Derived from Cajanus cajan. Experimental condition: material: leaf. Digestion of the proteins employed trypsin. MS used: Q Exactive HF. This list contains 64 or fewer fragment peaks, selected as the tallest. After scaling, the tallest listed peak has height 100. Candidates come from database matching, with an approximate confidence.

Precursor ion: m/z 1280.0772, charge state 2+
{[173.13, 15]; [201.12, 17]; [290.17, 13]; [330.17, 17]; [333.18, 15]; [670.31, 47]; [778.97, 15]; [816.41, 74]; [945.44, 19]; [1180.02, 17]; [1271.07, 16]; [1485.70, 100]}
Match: TVEVEEEEEPKEGEEPKEEGEK
Match confidence: 0.90
Chemical formula: C106H167N25O48
Backbone bonds with an ion: 6 of 21
From protein: Endoplasmin isogeny (KK1_033479, A0A151RR65)
Protein positions: 297-318
Organism: Cajanus cajan
Residues whose order the peaks leave open: T1-V2, V4-E9, P10-E14, P16-E19, G20-K22
Assignments: {"333.18": "y3", "816.41": "y7", "945.44": "y8", "1485.70": "y13", "1180.02": "y20²⁺", "201.12": "b2", "330.17": "b3", "173.13": "a2", "1271.07": "precursor-H2O²⁺", "670.31": "int. PKEGEE"}